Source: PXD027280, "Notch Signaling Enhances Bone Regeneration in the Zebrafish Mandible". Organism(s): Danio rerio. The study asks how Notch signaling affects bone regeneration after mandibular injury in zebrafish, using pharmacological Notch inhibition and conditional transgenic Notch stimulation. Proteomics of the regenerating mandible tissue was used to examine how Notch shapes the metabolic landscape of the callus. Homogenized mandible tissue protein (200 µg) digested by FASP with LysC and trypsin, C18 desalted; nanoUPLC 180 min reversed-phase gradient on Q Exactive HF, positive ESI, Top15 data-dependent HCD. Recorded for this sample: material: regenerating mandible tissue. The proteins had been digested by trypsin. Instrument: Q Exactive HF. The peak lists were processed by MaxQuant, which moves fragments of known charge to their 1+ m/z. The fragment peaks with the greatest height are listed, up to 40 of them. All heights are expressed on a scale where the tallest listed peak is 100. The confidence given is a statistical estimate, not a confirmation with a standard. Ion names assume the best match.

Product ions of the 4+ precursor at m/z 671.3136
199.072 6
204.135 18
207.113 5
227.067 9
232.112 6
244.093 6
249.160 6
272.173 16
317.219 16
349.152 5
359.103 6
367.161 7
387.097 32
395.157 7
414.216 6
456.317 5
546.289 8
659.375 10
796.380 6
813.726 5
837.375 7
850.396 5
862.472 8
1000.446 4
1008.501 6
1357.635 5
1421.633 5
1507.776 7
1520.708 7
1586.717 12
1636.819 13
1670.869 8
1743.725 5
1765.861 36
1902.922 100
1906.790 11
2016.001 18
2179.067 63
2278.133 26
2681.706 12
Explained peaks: 204.135 is y2 +GK; 317.219 is y3 +I; 546.289 is y5 +ND; 659.375 is y6 +L; 1507.776 is y13; 1636.819 is y14 +E; 1765.861 is y15 +E; 1902.922 is y16 +H; 2016.001 is y17 +L; 1008.501 is y17 2+; 2179.067 is y18 +Y; 2278.133 is y19 +V; 227.067 is b2-H2O; 387.097 is b3-H2O; 1743.725 is b14-H2O; 1906.790 is b15-H2O; 414.216 is internal YLH
Candidate sequences:
* EDC[Carbamidomethyl]VYLHEETERAEYVLNDIGK, 99%
Elemental formula: C115H176N30O42S
Calculated monoisotopic mass: 2681.2279 Da
From protein: Protein-glutamine gamma-glutamyltransferase K (tgm1l2, A0AC58IMJ0)
Location: 315-336
Species: Danio rerio
Neutral mass: 2681.225 Da